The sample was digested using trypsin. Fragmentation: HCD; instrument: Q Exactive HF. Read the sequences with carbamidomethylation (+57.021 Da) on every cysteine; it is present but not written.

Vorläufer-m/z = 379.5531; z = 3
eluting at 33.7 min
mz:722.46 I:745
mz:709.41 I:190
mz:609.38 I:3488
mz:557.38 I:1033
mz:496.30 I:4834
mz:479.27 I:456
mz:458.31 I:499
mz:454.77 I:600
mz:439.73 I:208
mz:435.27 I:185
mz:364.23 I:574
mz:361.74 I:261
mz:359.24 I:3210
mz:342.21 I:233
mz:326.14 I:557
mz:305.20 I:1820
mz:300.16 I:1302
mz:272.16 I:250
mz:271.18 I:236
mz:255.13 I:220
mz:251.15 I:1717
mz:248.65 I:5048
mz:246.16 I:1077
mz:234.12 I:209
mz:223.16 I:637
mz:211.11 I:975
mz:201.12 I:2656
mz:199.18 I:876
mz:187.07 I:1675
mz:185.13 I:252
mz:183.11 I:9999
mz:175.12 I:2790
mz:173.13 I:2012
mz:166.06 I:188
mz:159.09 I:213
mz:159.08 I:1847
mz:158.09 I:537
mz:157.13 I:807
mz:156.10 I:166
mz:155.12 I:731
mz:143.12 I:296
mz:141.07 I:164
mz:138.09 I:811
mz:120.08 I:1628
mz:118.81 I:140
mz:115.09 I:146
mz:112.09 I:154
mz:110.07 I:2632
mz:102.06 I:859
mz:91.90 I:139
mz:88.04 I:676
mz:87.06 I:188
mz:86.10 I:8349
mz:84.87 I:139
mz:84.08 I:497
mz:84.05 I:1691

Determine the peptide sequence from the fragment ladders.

The precursor, m/z 379.5531 with charge state 3+, has neutral mass 1135.637 Da.

Starting from water plus a proton (19.018), the y series reads from the C-terminus:
y1 175.12: +156.10 = R
y2 246.16: +71.04 = A
y3 359.24: +113.08 = L/I
y4 496.30: +137.06 = H
y5 609.38: +113.08 = L/I
y6 722.46: +113.08 = L/I
End of the y ladder to MH+: 414.18 = unidentified residues

Sequence with mass gaps: [414.18 Da]LLHLAR. Read L as L or I.

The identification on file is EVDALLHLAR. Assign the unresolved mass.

- EVDA: calculated 414.175, observed 414.18
The peptide's calculated mass is 1135.635 Da.

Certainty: high, 99%
What each peak is:
175.12,y(1)
246.16,y(2)
359.24,y(3)
496.30,y(4)
248.65,y(4)++
609.38,y(5)
305.20,y(5)++
722.46,y(6)
361.74,y(6)++
454.77,y(8)++
158.09,y(1)-NH3
342.21,y(3)-NH3
479.27,y(4)-NH3
211.11,b(2)-H2O
326.14,b(3)-H2O
102.06,a(1)
201.12,a(2)
157.13,internal AL-CO
159.08,internal DA-CO
185.13,internal AL
187.07,internal DA
223.16,internal LH-CO
251.15,internal LH
300.16,internal DAL
364.23,internal LLH
435.27,internal ALLH
84.05,imm E-H2O
86.10,imm L/I
88.04,imm D
110.07,imm H
112.09,imm R-NH3